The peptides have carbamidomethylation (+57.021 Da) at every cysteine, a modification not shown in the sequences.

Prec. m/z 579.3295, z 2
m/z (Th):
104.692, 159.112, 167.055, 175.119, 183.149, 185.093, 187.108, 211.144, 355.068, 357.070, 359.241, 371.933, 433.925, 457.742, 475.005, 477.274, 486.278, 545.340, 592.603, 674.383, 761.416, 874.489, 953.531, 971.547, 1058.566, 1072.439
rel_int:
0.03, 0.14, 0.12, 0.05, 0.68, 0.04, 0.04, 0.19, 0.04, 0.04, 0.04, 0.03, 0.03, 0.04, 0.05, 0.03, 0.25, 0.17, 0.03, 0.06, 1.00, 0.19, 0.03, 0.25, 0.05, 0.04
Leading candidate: VSPISESVLAR
Confidence: firm
Calculated mass: 1156.6452 Da
Matched intensity: 87%
Taxon: Homo sapiens
Observed mass: 1156.644 Da
Order taken from the database: V1-S2, S7-V8, L9-A10
Fragment ions: y7 (761.42) | internal PI-28 (183.15) | y9^2 (486.28) | y9 (971.55) | internal PI (211.14) | y8 (874.49) | y5 (545.34) | a2 (159.11) | y6 (674.38) | y1 (175.12) | b2 (187.11) | internal SP (185.09) | y3 (359.24) | y9-18^2 (477.27) | y9-18 (953.53)

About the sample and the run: Material from Homo sapiens was analysed. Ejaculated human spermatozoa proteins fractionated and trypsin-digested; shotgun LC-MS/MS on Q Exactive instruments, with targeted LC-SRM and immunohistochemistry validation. Experimental condition: material: ejaculated spermatozoa. The protease used was trypsin. Fragmented by HCD.